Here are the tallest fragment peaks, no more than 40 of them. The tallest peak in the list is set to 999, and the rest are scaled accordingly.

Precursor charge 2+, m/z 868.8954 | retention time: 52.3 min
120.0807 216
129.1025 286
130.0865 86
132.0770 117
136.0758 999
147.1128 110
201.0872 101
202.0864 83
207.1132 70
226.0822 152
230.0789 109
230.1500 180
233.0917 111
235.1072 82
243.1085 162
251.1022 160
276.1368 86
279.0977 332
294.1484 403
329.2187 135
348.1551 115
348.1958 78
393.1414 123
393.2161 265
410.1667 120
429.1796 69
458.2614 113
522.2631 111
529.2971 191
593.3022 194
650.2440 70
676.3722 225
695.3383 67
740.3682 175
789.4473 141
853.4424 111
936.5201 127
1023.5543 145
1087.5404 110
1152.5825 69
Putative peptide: YDNQESFLFAEVM(ox)K (99%)
Formula: C78H113N17O26S
Precursor mass error: -0.1 ppm
Identified fragments:
120.0807 216 F immonium
129.1025 286 y(1)-H2O+
130.0865 86 y(1)-NH3+
132.0770 117 unknown
136.0758 999 Y immonium
147.1128 110 y(1)+
201.0872 101 int. AE
202.0864 83 unknown
207.1132 70 int. SF-CO
226.0822 152 unknown
230.0789 109 int. DN
230.1500 180 y(2)-CH4SO+
233.0917 111 unknown
235.1072 82 int. SF
243.1085 162 int. NQ
251.1022 160 a(2)+
276.1368 86 y(2)-H2O+
279.0977 332 b(2)+
294.1484 403 y(2)+
329.2187 135 y(3)-CH4SO+
348.1551 115 int. FAE
348.1958 78 unknown
393.1414 123 b(3)+
393.2161 265 y(3)+
410.1667 120 unknown
429.1796 69 unknown
458.2614 113 y(4)-CH4SO+
522.2631 111 y(4)+
529.2971 191 y(5)-CH4SO+
593.3022 194 y(5)+
650.2440 70 b(5)+
676.3722 225 unknown
695.3383 67 unknown
740.3682 175 y(6)+
789.4473 141 y(7)-CH4SO+
853.4424 111 y(7)+
936.5201 127 y(8)-CH4SO+
1023.5543 145 y(9)-CH4SO+
1087.5404 110 y(9)+
1152.5825 69 unknown

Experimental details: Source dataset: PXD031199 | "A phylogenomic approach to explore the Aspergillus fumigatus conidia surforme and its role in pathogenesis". The sample: material: conidial surface peptides (trypsin shaving); medium: potato dextrose agar. The digestion used trypsin. Mass spectrometer used: Q Exactive HF.